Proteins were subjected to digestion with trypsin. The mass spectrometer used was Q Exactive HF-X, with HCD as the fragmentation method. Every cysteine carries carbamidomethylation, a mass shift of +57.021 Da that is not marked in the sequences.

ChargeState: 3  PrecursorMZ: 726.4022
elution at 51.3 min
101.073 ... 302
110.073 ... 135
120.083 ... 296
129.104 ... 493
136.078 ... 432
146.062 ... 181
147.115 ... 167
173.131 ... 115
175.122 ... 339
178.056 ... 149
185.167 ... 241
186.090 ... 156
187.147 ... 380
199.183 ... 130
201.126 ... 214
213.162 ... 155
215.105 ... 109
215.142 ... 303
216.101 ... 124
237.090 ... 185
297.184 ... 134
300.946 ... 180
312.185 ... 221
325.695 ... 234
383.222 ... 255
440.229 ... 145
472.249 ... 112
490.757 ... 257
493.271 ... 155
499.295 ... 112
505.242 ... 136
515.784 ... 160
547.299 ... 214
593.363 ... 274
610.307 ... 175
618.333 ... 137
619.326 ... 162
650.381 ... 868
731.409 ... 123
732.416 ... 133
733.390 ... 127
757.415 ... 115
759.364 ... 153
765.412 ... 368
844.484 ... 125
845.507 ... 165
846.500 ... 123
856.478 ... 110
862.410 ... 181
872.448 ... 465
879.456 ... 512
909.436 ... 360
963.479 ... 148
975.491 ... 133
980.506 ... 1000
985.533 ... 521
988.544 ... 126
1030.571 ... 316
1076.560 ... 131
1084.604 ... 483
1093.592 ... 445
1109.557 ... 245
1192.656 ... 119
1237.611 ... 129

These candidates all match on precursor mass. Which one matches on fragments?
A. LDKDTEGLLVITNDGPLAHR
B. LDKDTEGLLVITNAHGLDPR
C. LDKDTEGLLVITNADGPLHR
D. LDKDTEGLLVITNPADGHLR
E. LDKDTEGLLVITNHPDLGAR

The answer is LDKDTEGLLVITNDGPLAHR, option A. Number of matched b and y ions: 20 for A, 15 for B, 15 for C, 15 for D and 15 for E.

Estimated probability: 99%
Peaks accounted for:
m/z 110.073: H immonium
m/z 175.122: y1
m/z 185.167: internal-LV-CO
m/z 187.147: internal-IT-CO
m/z 201.126: a2
m/z 213.162: internal-LV
m/z 215.142: internal-IT
m/z 216.101: internal-TN
m/z 297.184: y5 2+
m/z 312.185: y2
m/z 325.695: y6 2+
m/z 383.222: y3
m/z 440.229: y8 2+
m/z 472.249: b4
m/z 490.757: y9 2+
m/z 493.271: b9 2+
m/z 547.299: y10 2+
m/z 593.363: y5
m/z 650.381: y6
m/z 759.364: b7
m/z 765.412: y7
m/z 872.448: b8
m/z 879.456: y8
m/z 963.479: y9-NH3
m/z 980.506: y9
m/z 985.533: b9
m/z 1076.560: y10-NH3
m/z 1084.604: b10
m/z 1093.592: y10
m/z 1192.656: y11